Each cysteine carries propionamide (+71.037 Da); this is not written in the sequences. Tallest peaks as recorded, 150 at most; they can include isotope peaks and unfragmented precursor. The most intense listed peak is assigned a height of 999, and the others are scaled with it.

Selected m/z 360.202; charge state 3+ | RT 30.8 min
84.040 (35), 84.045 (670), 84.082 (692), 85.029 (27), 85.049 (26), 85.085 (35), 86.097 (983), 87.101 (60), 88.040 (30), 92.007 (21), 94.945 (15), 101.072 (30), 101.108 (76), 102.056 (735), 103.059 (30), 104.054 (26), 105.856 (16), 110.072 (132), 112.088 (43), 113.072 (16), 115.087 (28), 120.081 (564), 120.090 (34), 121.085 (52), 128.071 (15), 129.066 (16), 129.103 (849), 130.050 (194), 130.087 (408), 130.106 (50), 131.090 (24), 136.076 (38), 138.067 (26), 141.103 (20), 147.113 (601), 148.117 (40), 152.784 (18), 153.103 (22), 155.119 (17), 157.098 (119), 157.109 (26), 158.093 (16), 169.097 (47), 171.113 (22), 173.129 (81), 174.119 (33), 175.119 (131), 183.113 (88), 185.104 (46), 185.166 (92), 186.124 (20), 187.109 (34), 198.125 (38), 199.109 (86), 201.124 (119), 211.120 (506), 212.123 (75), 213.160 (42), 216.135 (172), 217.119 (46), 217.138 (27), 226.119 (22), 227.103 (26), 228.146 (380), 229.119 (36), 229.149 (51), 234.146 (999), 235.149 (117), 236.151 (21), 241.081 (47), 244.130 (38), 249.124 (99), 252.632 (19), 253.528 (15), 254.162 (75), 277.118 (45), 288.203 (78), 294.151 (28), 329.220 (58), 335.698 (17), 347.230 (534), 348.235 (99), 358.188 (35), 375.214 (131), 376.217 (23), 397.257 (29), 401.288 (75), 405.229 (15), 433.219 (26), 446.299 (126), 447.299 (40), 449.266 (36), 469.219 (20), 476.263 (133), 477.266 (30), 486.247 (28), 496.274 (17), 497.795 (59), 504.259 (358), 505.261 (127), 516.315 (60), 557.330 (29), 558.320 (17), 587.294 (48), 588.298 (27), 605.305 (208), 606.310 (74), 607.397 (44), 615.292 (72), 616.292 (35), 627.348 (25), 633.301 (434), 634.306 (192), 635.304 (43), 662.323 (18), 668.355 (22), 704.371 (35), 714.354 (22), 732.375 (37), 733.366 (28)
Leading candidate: ARFEEVLSK
ID confidence: confident, 99%
Modifications: none; Elemental formula: C48H79N13O15; Calculated monoisotopic mass: 1077.5819 Da; Intensity explained: 84%; Bonds covered: 7 of 8; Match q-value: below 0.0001; Protein match: Protein Niban 2 (NIBAN2, Q96TA1); Species: Homo sapiens; Measured neutral mass: 1077.584 Da
Fragment assignments: immonium E-18 (84.045), immonium K-17 (84.082), immonium E-18 13C (85.049), immonium K-17 13C (85.085), immonium L/I (86.097), immonium L/I 13C (87.101), immonium K (101.108), immonium E (102.056), immonium E 13C (103.059), immonium R-17 (112.088), immonium F (120.081), immonium F 13C (121.085), y1-18 (129.103), y1-17 (130.087), y1-18 13C (130.106), y1-17 13C (131.090), y1 (147.113), y1 13C (148.117), internal-LS-28 (173.129), y3^2 (174.119), internal-LS-18 (183.113), internal-VL-28 (185.166), internal-LS (201.124), b2-17 (211.120), b2-17 13C (212.123), internal-VL (213.160), y2-18 (216.135), y2-17 (217.119), y2-18 13C (217.138), b2 (228.146), internal-EV (229.119), b2 13C (229.149), y2 (234.146), y2 13C (235.149), y2 13C2 (236.151), internal-FE-28 (249.124), b4^2 (252.632), internal-FE (277.118), y3-18 (329.220), y3 (347.230), y3 13C (348.235), b3-17 (358.188), b3 (375.214), b3 13C (376.217), internal-RFE (433.219), y4 (446.299), y4 13C (447.299), a4 (476.263), a4 13C (477.266), b4-18 (486.247), b4 (504.259), b4 13C (505.261), y5-18 (557.330), y5-17 (558.320), a5 (605.305), a5 13C (606.310), b5-18 (615.292), b5-18 13C (616.292), b5 (633.301), b5 13C (634.306), b5 13C2 (635.304), a6 (704.371), b6-18 (714.354), b6 (732.375)

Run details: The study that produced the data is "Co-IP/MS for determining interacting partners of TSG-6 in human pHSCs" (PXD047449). Species: Homo sapiens. Sample conditions: material: primary hepatic stellate cells; treatment: vehicle (PBS); time: 1 h; extract: anti-His tag co-immunoprecipitation. Protease for the digest: trypsin. The instrument was Orbitrap Fusion, and the fragmentation method was HCD.